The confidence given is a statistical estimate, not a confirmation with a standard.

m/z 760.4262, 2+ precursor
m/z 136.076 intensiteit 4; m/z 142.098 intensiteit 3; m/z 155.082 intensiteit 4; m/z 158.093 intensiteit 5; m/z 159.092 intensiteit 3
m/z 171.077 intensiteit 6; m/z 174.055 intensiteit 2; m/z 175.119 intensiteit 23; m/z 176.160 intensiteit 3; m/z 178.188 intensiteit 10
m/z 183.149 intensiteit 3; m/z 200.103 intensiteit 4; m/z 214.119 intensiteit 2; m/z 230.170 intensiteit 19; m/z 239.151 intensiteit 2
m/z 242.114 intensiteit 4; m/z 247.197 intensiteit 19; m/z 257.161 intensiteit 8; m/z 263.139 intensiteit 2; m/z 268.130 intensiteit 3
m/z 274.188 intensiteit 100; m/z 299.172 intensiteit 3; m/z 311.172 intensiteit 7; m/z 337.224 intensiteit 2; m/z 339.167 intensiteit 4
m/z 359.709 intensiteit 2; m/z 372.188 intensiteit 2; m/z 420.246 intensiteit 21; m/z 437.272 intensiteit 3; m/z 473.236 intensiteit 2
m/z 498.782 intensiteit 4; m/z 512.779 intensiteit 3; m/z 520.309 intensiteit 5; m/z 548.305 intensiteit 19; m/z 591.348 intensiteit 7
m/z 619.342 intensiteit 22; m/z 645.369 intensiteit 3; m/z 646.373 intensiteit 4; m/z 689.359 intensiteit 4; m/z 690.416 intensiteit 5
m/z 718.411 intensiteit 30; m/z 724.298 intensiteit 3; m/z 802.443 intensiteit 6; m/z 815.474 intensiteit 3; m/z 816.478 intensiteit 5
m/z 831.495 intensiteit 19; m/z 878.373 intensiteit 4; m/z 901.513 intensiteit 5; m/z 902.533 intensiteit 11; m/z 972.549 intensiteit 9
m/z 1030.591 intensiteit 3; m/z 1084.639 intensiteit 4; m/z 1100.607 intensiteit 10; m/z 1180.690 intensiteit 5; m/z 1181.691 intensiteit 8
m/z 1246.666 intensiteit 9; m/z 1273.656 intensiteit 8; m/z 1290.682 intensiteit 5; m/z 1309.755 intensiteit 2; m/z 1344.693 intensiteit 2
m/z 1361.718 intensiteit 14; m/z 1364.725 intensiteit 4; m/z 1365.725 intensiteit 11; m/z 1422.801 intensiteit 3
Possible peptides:
1. (+229.16)-W(+3.99)QAVLAQTDVR, probability 0.90
Mods: a TMT 6/10/11-plex tag on the N-terminus and oxidation to kynurenine on W1
Molecular formula: C64[13C]4H111N18[15N]O20
Calculated mass: 1518.8357 Da
Precursor mass error: +1.4 ppm
Bonds covered: 9 of 10
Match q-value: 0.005
Species: Homo sapiens
Measured neutral mass: 1518.838 Da
Peak identities:
175.119: y(1)
274.188: y(2)
689.359: y(6)
802.443: y(7)
901.513: y(8)
972.549: y(9)
1100.607: y(10)
420.246: b(1)
548.305: b(2)
619.342: b(3)
718.411: b(4)
831.495: b(5)
902.533: b(6)
1030.591: b(7)
1246.666: b(9)
158.093: y(1)-NH3
257.161: y(2)-NH3
372.188: y(3)-NH3
473.236: y(4)-NH3
520.309: a(2)
591.348: a(3)
690.416: a(4)
200.103: int. QA
299.172: int. QAV
159.092: imm W
230.170: cleaved tag

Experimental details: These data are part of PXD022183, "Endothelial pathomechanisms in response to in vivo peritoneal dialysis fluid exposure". Biological source: Homo sapiens. Enzyme: trypsin. The instrument in this experiment was Q Exactive; ions were fragmented by HCD.